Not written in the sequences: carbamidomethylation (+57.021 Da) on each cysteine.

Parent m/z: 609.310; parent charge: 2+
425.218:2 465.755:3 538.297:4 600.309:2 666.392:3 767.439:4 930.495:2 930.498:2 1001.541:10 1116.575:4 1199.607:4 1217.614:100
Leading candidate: TDAYTKIYSR
Probability correct: 99%
Formula: C54H84N14O18
Cleavages seen: 7 of 9
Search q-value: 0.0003
Order not shown by the fragments: Y8-R10
What each peak is: 425.218 = y3, 538.297 = y4, 666.392 = y5, 767.439 = y6, 930.498 = y7, 465.755 = y7(2+), 1001.541 = y8, 1116.575 = y9, 600.309 = precursor-18(2+), 1217.614 = precursor

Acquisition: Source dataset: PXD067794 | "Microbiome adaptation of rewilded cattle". In terms of species, the sample is from Bos taurus. The sample: material: feces; setting: rewilded free-ranging herd, forest and coastal foraging; extract: microbial cell protein, in-gel tryptic digest. Proteins were digested with trypsin. The mass spectrometer was timsTOF Pro.